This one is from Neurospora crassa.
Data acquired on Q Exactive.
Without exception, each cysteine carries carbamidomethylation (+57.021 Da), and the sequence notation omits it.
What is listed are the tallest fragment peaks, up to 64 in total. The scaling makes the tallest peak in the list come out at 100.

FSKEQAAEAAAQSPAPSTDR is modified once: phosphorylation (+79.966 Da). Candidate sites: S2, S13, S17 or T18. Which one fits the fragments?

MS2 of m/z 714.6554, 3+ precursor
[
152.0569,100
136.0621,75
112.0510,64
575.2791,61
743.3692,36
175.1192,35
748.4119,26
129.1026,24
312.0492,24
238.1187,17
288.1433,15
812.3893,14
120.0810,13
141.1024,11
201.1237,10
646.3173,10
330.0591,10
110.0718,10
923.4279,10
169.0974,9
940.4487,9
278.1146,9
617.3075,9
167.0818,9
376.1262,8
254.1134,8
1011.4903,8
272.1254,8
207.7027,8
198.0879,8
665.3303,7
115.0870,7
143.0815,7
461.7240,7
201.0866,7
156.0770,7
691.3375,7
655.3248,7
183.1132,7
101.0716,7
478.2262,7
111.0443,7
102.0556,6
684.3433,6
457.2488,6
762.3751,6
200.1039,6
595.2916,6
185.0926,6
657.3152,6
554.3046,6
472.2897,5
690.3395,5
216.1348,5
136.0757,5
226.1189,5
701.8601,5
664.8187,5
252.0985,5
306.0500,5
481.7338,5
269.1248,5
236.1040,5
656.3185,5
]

There is a fit between y5(2+) at 288.1433, y5 at 575.2791 and y7 at 743.3692 and S13, and none between y5(2+) at 288.1433, y5 at 575.2791 and y7 at 743.3692 and S17. Judged by y5(2+) at 288.1433, y5 at 575.2791 and y7 at 743.3692, the fit is to S13 and not to T18. The modification must be on S13, not on S2, to fit b9(2+) at 481.7338, b6 at 691.3375 and b7 at 762.3751. The modification lies on S13, hence FSKEQAAEAAAQS(+79.97)PAPSTDR.

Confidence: 99%
Labelled peaks:
575.2791: y5
743.3692: y7
175.1192: y1
288.1433: y5(2+)
812.3893: y8-H3PO4
120.0810: immonium F
646.3173: y6
940.4487: y9-H3PO4
254.1134: internal-AAE-H2O
1011.4903: y10-H3PO4
272.1254: internal-AAE
691.3375: b6
101.0716: immonium Q
478.2262: y4
102.0556: immonium E
762.3751: b7
481.7338: b9(2+)